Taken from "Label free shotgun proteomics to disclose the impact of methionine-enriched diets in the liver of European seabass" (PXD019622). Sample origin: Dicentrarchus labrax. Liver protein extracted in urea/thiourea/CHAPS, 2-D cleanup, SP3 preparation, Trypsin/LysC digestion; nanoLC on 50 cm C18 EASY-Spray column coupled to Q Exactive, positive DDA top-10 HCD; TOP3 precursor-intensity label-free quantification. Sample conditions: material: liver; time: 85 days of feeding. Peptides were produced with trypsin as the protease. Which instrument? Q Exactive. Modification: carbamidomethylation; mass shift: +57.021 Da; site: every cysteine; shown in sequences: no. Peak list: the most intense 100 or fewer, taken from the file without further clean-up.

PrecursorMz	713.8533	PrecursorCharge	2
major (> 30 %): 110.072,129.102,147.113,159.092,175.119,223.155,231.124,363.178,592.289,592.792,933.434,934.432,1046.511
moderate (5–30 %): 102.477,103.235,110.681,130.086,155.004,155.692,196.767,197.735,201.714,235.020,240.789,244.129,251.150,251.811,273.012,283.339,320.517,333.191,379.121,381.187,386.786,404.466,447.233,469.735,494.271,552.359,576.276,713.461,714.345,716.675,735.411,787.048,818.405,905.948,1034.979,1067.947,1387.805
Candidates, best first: {"DKHLDLEENWK": 0.99}
Modified residues: none
Chemical formula: C63H95N17O21
Theoretical neutral mass: 1425.6888 Da
Mass error: +2.2 ppm
Intensity explained: 60%
Bonds covered: 8 of 10
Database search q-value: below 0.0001
Precursor neutral mass: 1425.692 Da
Fragment ions: 147.11 y1 | 333.19 y2 | 447.23 y3 | 576.28 y4 | 818.41 y6 | 933.43 y7 | 1046.51 y8 | 592.29 y9^2+ | 244.13 b2 | 381.19 b3 | 494.27 b4 | 129.10 y1-H2O | 130.09 y1-NH3 | 363.18 b3-H2O | 223.16 internal-HL-CO | 251.15 internal-HL | 110.07 imm. H | 159.09 imm. W | 592.79 y9^2+ M+1 | 934.43 y7 M+1